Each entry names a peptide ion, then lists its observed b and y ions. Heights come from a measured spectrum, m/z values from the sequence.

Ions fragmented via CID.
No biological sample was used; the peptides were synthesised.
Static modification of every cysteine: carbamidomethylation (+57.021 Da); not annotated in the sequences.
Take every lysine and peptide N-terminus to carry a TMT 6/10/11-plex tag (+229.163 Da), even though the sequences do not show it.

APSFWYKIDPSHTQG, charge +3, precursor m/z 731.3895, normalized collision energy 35
301.2073 3 b1
305.1456 1 y3
442.2045 2 y4
485.2921 1 b3
529.2365 2 y5
626.2892 22 y6
632.3605 2 b4
669.8842 15 b7++
687.8644 4 y10++
741.3162 1 y7
783.9397 100 b9++
818.4398 2 b5
832.4661 1 b10++
854.4003 2 y8
875.9821 15 b11++
944.5115 12 b12++
946.4807 4 y14++
981.5032 2 b6
995.0353 3 b13++

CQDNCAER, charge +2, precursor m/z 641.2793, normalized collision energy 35
304.1616 2 y2
325.1398 1 y5++
375.1987 2 y3
382.6532 2 y6++
390.2009 9 b1
518.2595 9 b2
535.2293 12 y4
633.2864 100 b3
649.2722 59 y5
747.3293 15 b4
764.2992 10 y6
892.3577 14 y7
907.3599 10 b5
978.3971 11 b6
1107.4397 30 b7

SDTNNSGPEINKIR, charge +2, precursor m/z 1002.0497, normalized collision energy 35
317.2022 4 b1
432.2292 41 b2
533.2769 6 b3
549.8453 3 y7++
578.3560 1 y8++
621.8720 4 y9++
645.4609 13 y3
647.3198 14 b4
678.8935 2 y10++
735.9149 2 y11++
759.5038 22 y4
761.3627 30 b5
786.4388 100 y12++
843.9523 17 y13++
848.3947 24 b6
858.4518 21 b12++
872.5879 51 y5
905.4162 21 b7
914.9939 20 b13++
1098.6832 20 y7
1131.5116 33 b9
1155.7047 36 y8
1242.7367 24 y9
1244.5956 18 b10
1356.7797 14 y10
1358.6385 7 b11
1470.8226 9 y11
1571.8702 35 y12
1686.8972 5 y13
1715.8965 3 b12
1828.9805 14 b13

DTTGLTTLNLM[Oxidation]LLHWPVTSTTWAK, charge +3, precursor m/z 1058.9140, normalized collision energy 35
345.1971 2 b1
376.2757 8 y1
446.2448 1 b2
447.3128 5 y2
547.2925 2 b3
561.8215 2 y8++
604.3140 4 b4
610.3478 1 y9++
633.3922 6 y3
717.3980 9 b5
734.4398 6 y4
771.9169 6 y11++
818.4457 6 b6
828.4590 4 y12++
835.4875 5 y5
885.0010 4 y13++
885.4871 41 b14++
919.4934 6 b7
922.5195 21 y6
958.5187 3 y14++
978.5267 30 b15++
1015.0607 12 y15++
1023.5672 13 y7
1027.0531 49 b16++
1032.5775 14 b8
1076.5873 2 b17++
1122.6356 3 y8
1127.1112 2 b18++
1128.6243 3 y17++
1146.6204 7 b9
1170.6272 2 b19++
1179.1481 5 y18++
1219.6884 100 y9
1221.1510 53 b20++
1229.6719 5 y19++
1259.7045 8 b10
1271.6748 1 b21++
1314.7247 2 y21++
1365.2485 3 y22++
1400.2330 2 b23++
1405.7677 27 y10
1406.7399 20 b11
1415.7723 3 y23++
1519.8239 5 b12
1542.8267 9 y11
1632.9080 12 b13
1769.9669 2 b14

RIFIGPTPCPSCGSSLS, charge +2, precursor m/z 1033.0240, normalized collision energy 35
386.2713 10 b1
450.2195 2 y5
499.3554 6 b2
556.3449 4 b8++
610.2501 4 y6
636.3602 4 b9++
646.4238 19 b3
697.2821 4 y7
728.4026 6 b11++
759.5079 56 b4
794.3349 44 y8
808.4180 15 b12++
816.5293 17 b5
836.9287 17 b13++
880.4447 35 b14++
913.5821 12 b6
923.9607 79 b15++
954.3655 21 y9
980.5027 92 b16++
1014.6298 100 b7
1051.4183 31 y10
1152.4659 8 y11
1249.5188 15 y12
1271.7131 21 b9
1306.5402 44 y13
1368.7660 8 b10
1419.6243 8 y14
1455.7980 12 b11
1566.6927 4 y15
1672.8501 2 b13
1679.7767 4 y16
1759.8821 2 b14

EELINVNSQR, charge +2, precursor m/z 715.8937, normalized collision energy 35
303.1775 3 y2
359.2128 32 b1
390.2096 6 y3
415.7276 1 y7++
488.2554 71 b2
504.2525 14 y4
601.3395 100 b3
603.3209 14 y5
828.4664 62 b5
830.4479 40 y7
927.5349 44 b6
943.5320 58 y8
1041.5778 24 b7
1072.5746 40 y9
1128.6099 10 b8
1256.6685 17 b9

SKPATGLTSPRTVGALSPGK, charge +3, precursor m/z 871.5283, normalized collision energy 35
317.2022 1 b1
376.2757 25 y1
433.2972 4 y2
500.8132 4 b6++
529.8240 4 y9++
530.3500 54 y3
557.3552 6 b7++
607.8791 4 b8++
617.3820 25 y4
651.3951 9 b9++
656.4009 24 y11++
674.4601 27 b2
699.9169 10 y12++
730.4661 10 y5
750.4408 4 y13++
771.5129 4 b3
777.9720 25 b11++
801.5032 7 y6
806.9828 22 y14++
828.4958 16 b12++
835.4935 100 y15++
842.5500 16 b4
858.5247 18 y7
878.0301 1 b13++
886.0174 7 y16++
906.5408 4 b14++
921.5359 3 y17++
942.0594 6 b15++
943.5977 4 b5
957.5930 7 y8
970.0623 79 y18++
998.6014 18 b16++
1000.6191 4 b6
1042.1174 25 b17++
1058.6407 12 y9
1090.6438 3 b18++
1113.7032 6 b7
1119.1545 15 b19++
1148.6913 15 y19++
1214.7509 13 b8
1301.7830 9 b9
1311.7946 4 y11
1398.8357 1 b10
1499.8743 3 y13
1939.1174 4 y18

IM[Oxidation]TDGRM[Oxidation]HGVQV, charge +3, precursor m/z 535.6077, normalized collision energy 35
246.1448 7 y2
402.2347 4 y4
421.7187 2 y7++
450.2294 32 y8++
460.2471 12 b6++
490.2897 4 b2
507.7429 5 y9++
602.2943 26 b8++
630.8049 16 b9++
631.7844 2 y11++
680.3392 100 b10++
706.3643 35 b4
744.3685 14 b11++